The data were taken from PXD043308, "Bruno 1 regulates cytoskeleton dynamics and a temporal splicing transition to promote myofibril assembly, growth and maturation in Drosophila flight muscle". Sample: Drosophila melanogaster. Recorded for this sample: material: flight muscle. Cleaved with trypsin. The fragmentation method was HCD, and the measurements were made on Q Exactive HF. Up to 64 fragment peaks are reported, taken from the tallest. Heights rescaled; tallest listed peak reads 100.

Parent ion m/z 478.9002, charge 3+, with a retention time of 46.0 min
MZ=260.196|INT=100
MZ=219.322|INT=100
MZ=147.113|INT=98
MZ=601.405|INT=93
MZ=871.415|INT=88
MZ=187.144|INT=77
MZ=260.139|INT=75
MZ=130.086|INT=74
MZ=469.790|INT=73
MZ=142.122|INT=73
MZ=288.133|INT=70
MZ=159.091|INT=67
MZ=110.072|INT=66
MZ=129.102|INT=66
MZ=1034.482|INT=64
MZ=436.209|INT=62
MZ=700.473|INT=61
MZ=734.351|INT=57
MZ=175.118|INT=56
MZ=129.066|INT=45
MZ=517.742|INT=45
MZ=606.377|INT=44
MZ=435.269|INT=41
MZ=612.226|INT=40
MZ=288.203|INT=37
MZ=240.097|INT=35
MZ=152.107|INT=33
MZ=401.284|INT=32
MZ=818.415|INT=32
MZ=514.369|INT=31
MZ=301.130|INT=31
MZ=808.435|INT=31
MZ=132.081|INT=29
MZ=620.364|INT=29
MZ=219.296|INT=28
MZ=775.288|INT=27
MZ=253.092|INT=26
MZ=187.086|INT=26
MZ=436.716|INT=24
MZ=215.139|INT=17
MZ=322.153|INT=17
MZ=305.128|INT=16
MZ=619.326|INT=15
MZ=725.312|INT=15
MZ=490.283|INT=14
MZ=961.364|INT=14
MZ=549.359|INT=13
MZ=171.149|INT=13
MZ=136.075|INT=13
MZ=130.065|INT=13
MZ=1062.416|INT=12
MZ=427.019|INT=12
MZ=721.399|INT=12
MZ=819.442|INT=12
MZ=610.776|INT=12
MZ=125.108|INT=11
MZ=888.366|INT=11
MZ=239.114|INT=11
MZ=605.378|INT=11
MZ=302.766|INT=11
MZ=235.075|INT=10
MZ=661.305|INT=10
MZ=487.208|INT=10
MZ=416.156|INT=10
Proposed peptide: LTWYHDETEIK (confident)
Molecular formula: C66H95N15O21; Theoretical neutral mass: 1433.6827 Da; Mass error: -2.7 ppm; Cleavages seen: 9 of 10; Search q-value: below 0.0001; Source protein: Protein Obscurin (Obsc, A8DYP0); Protein positions: 1536-1546; Stretches of unproven order: T8-E9
Peaks accounted for:
MZ=260.196|INT=100 [y2]
MZ=219.322|INT=100 [none]
MZ=147.113|INT=98 [y1]
MZ=601.405|INT=93 [none]
MZ=871.415|INT=88 [y7]
MZ=187.144|INT=77 [a2]
MZ=260.139|INT=75 [none]
MZ=130.086|INT=74 [y1-NH3]
MZ=469.790|INT=73 [none]
MZ=142.122|INT=73 [none]
MZ=288.133|INT=70 [none]
MZ=159.091|INT=67 [immonium W]
MZ=110.072|INT=66 [immonium H]
MZ=129.102|INT=66 [y1-H2O]
MZ=1034.482|INT=64 [y8]
MZ=436.209|INT=62 [y7^2+]
MZ=700.473|INT=61 [none]
MZ=734.351|INT=57 [y6]
MZ=175.118|INT=56 [none]
MZ=129.066|INT=45 [none]
MZ=517.742|INT=45 [y8^2+]
MZ=606.377|INT=44 [none]
MZ=435.269|INT=41 [none]
MZ=612.226|INT=40 [none]
MZ=288.203|INT=37 [none]
MZ=240.097|INT=35 [none]
MZ=152.107|INT=33 [none]
MZ=401.284|INT=32 [none]
MZ=818.415|INT=32 [none]
MZ=514.369|INT=31 [none]
MZ=301.130|INT=31 [none]
MZ=808.435|INT=31 [none]
MZ=132.081|INT=29 [none]
MZ=620.364|INT=29 [none]
MZ=219.296|INT=28 [none]
MZ=775.288|INT=27 [none]
MZ=253.092|INT=26 [none]
MZ=187.086|INT=26 [none]
MZ=436.716|INT=24 [none]
MZ=215.139|INT=17 [b2]
MZ=322.153|INT=17 [none]
MZ=305.128|INT=16 [none]
MZ=619.326|INT=15 [y5]
MZ=725.312|INT=15 [none]
MZ=490.283|INT=14 [y4]
MZ=961.364|INT=14 [none]
MZ=549.359|INT=13 [none]
MZ=171.149|INT=13 [none]
MZ=136.075|INT=13 [immonium Y]
MZ=130.065|INT=13 [none]
MZ=1062.416|INT=12 [none]
MZ=427.019|INT=12 [none]
MZ=721.399|INT=12 [none]
MZ=819.442|INT=12 [none]
MZ=610.776|INT=12 [y9^2+]
MZ=125.108|INT=11 [none]
MZ=888.366|INT=11 [none]
MZ=239.114|INT=11 [none]
MZ=605.378|INT=11 [none]
MZ=302.766|INT=11 [none]
MZ=235.075|INT=10 [none]
MZ=661.305|INT=10 [y10^2+]
MZ=487.208|INT=10 [int. WYH]
MZ=416.156|INT=10 [int. YHD]
Probably co-isolated: QQVSLLIR (2+, m/z 478.80): y1 = 175.12, y2 = 288.20, y3 = 401.28, y4 = 514.37, y5 = 601.41, y6 = 700.47